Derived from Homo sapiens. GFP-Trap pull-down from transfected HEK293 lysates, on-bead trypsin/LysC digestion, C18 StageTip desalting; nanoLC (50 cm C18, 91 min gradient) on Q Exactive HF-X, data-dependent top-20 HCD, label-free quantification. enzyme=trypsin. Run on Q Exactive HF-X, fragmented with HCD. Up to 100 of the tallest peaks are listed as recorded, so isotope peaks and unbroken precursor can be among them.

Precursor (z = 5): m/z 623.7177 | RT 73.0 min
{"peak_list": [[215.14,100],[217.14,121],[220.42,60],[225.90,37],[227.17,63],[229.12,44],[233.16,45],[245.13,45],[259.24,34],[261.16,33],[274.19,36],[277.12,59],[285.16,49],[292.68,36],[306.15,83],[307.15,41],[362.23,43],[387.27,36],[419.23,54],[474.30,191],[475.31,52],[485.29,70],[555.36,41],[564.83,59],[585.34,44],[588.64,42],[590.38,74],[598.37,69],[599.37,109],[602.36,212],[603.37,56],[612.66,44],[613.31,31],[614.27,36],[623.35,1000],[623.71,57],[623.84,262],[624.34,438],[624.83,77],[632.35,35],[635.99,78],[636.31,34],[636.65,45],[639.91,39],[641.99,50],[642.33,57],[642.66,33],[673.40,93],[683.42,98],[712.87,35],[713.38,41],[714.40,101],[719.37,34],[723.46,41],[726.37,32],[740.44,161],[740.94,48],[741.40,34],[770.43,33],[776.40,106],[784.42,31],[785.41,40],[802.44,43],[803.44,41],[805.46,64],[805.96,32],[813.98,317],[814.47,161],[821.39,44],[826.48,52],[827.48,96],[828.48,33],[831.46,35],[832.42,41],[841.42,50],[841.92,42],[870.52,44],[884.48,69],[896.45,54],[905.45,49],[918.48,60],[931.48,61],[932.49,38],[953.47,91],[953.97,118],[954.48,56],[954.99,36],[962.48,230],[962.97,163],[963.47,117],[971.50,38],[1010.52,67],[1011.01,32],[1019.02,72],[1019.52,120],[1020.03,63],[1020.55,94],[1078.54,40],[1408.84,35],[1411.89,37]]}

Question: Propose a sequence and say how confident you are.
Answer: ELEQNANHPHRIEIQNIFEEAQSLVR
Probability: 0.99

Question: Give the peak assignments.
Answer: y2 at 274.19, y3 at 387.27, y4 at 474.30, y5 at 602.36, y6 at 673.40, y7 at 802.44, y8 at 931.48, y9 at 1078.54, b5 at 614.27, b14^2 at 841.42, b15^2 at 905.45, b16^2 at 962.48, b16^3 at 641.99, b17^2 at 1019.02, y5-17 at 585.34, y5-18^2 at 292.68, y7-18 at 784.42, y7-17 at 785.41, b14-18^2 at 832.42, b15-18^2 at 896.45, b16-18^2 at 953.47, b16-17^2 at 953.97, b17-17^2 at 1010.52, a2 at 215.14, y4 isotope at 475.31, y5 isotope at 603.37, b14^2 isotope at 841.92, y8 isotope at 932.49, b16^2 isotope at 962.97, b16^2 2nd isotope at 963.47, b17-17^2 isotope at 1011.01, b17^2 isotope at 1019.52, b17^2 2nd isotope at 1020.03

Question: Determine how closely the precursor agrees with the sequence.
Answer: The theoretical m/z is 623.7201, which gives an error of -3.9 ppm.

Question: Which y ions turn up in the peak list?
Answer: y2, y3, y4, y5, y6, y7, y8 and y9.

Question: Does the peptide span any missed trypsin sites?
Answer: 1 missed: after R11.

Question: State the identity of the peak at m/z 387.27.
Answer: The identity of the m/z 387.27 peak is y3: the last 3 residues (LVR), charge 1+.